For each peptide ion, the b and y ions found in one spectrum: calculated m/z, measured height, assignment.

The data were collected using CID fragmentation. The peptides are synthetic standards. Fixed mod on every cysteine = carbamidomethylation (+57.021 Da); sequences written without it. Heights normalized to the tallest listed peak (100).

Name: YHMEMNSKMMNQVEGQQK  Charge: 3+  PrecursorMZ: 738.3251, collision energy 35
301.130 23 (b2)
432.170 8 (b3)
460.251 8 (y4)
561.213 3 (b4)
576.735 3 (b9^2+)
589.294 10 (y5)
596.776 1 (y10^2+)
642.256 3 (b10^2+)
660.824 2 (y11^2+)
688.362 9 (y6)
692.253 3 (b5)
699.277 2 (b11^2+)
704.340 2 (y12^2+)
761.361 2 (y13^2+)
763.306 4 (b12^2+)
806.296 2 (b6)
812.841 2 (b13^2+)
816.421 3 (y7)
826.881 11 (y14^2+)
877.362 4 (b14^2+)
891.403 22 (y15^2+)
893.328 3 (b7)
930.464 7 (y8)
956.923 100 (y16^2+)
969.902 2 (b16^2+)
1021.423 2 (b8)
1025.452 2 (y17^2+)
1033.931 3 (b17^2+)
1061.504 5 (y9)
1192.545 5 (y10)

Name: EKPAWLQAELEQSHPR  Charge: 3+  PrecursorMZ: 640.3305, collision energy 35
272.172 4 (y2)
409.231 2 (y3)
433.728 2 (y7^2+)
496.263 2 (y4)
533.767 1 (y9^2+)
597.797 5 (y10^2+)
612.314 1 (b5)
624.321 3 (y5)
654.339 7 (y11^2+)
747.378 3 (y12^2+)
753.364 2 (y6)
782.897 2 (y13^2+)
824.410 2 (b14^2+)
831.423 100 (y14^2+)

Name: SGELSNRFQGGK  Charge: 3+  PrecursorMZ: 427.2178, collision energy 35
145.061 10 (b2)
261.156 2 (y3)
274.103 13 (b3)
346.696 1 (y6^2+)
372.685 1 (b7^2+)
387.187 7 (b4)
389.214 2 (y4)
403.717 10 (y7^2+)
447.233 63 (y8^2+)
503.775 100 (y9^2+)
536.283 2 (y5)
568.296 44 (y10^2+)
588.262 3 (b6)
596.807 18 (y11^2+)

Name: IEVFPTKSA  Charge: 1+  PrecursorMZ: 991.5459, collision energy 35
305.182 3 (y3)
342.202 5 (b3)
406.230 3 (y4)
489.271 4 (b4)
503.282 100 (y5)
586.324 4 (b5)
650.351 45 (y6)
687.371 11 (b6)
749.419 35 (y7)
815.466 20 (b7)
878.462 3 (y8)
902.498 77 (b8)

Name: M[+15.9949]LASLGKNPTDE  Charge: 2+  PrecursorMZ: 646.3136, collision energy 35
261.127 15 (b2)
263.087 8 (y2)
332.164 16 (b3)
364.135 3 (y3)
419.196 8 (b4)
461.188 31 (y4)
464.750 4 (b9^2+)
515.273 13 (b10^2+)
516.254 7 (y10^2+)
532.280 22 (b5)
572.787 100 (b11^2+)
575.231 16 (y5)
589.301 9 (b6)
703.326 11 (y6)
717.396 12 (b7)
760.347 58 (y7)
831.439 31 (b8)
873.431 15 (y8)
928.492 3 (b9)
960.463 34 (y9)
1029.540 18 (b10)
1031.500 20 (y10)
1144.584 6 (y11)

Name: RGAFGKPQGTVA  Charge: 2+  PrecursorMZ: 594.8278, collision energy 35
285.167 5 (b3)
350.703 1 (y7^2+)
357.706 1 (b7^2+)
421.735 6 (b8^2+)
432.235 15 (b4)
450.246 9 (b9^2+)
475.251 3 (y5)
489.257 12 (b5)
500.770 28 (b10^2+)
550.304 88 (b11^2+)
572.304 51 (y6)
617.352 100 (b6)
700.399 4 (y7)
714.405 3 (b7)
757.420 5 (y8)
842.463 17 (b8)
899.485 6 (b9)
904.489 1 (y9)
1000.532 3 (b10)
1032.547 4 (y11)

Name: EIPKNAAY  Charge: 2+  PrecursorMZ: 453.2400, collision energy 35
182.081 31 (y1)
243.134 32 (b2)
253.118 3 (y2)
324.155 2 (y3)
332.177 100 (y6^2+)
362.703 3 (b7^2+)
388.719 4 (y7^2+)
438.198 2 (y4)
566.293 2 (y5)
663.346 62 (y6)
724.399 11 (b7)

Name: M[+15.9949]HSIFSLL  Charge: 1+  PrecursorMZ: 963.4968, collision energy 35
285.102 7 (b2)
372.134 9 (b3)
485.218 16 (b4)
592.370 3 (y5)
632.286 42 (b5)
679.403 3 (y6)
719.318 21 (b6)
816.461 3 (y7)
832.402 100 (b7)

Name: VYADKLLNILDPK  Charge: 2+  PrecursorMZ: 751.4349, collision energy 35
244.166 35 (y2)
359.193 9 (y3)
463.289 2 (y8^2+)
472.277 4 (y4)
577.298 10 (b5)
584.850 1 (y10^2+)
585.361 4 (y5)
620.369 3 (y11^2+)
678.382 3 (b12^2+)
690.382 5 (b6)
699.404 13 (y6)
701.901 2 (y12^2+)
803.466 10 (b7)
812.488 9 (y7)
917.509 4 (b8)
925.572 15 (y8)
1030.593 8 (b9)
1143.677 20 (b10)
1258.704 100 (b11)